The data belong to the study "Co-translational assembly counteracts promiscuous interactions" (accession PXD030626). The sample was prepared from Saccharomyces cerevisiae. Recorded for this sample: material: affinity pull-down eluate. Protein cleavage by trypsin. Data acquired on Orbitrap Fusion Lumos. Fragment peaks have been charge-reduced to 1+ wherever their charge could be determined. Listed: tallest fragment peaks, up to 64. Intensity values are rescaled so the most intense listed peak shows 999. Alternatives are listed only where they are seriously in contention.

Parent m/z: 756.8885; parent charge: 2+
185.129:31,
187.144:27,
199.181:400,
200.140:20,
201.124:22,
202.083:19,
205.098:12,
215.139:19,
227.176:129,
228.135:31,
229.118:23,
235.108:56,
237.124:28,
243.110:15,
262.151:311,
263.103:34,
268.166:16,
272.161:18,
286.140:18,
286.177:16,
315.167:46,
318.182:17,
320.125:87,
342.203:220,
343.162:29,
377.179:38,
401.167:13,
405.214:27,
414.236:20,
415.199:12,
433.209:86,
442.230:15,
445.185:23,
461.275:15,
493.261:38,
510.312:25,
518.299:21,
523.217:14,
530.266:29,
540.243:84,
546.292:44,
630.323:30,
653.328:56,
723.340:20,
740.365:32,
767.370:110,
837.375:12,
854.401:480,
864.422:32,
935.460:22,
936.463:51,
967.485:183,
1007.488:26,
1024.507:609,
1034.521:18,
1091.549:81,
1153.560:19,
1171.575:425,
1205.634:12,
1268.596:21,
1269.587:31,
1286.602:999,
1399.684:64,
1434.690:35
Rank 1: IIDFGLSNIYDSR, probability 60%; or IIDFGLSNLYDSR, probability 40%
The sequence fits with Ile and with Leu.
Observed mass: 1511.762 Da
What each peak is (top candidate): [(1286.602, "y11"), (1024.507, "y9"), (854.401, "y7"), (1171.575, "y10"), (199.181, "a2"), (262.151, "y2"), (342.203, "b3"), (967.485, "y8"), (227.176, "b2"), (767.370, "y6"), (320.125, "internal DFG"), (433.209, "internal IDFG"), (540.243, "y4"), (1399.684, "y12"), (235.108, "internal DF-CO"), (653.328, "y5"), (315.167, "internal LSN"), (546.292, "b5"), (377.179, "y3"), (263.103, "internal DF"), (1269.587, "y11-NH3"), (228.135, "internal NI"), (405.214, "internal FGLS"), (1007.488, "y9-NH3"), (229.118, "internal ID"), (201.124, "internal LS"), (518.299, "a5"), (1268.596, "y11-H2O"), (200.140, "internal NI-CO"), (1153.560, "y10-H2O"), (202.083, "internal SN"), (318.182, "internal FGL"), (523.217, "y4-NH3"), (205.098, "internal FG"), (837.375, "y7-NH3")]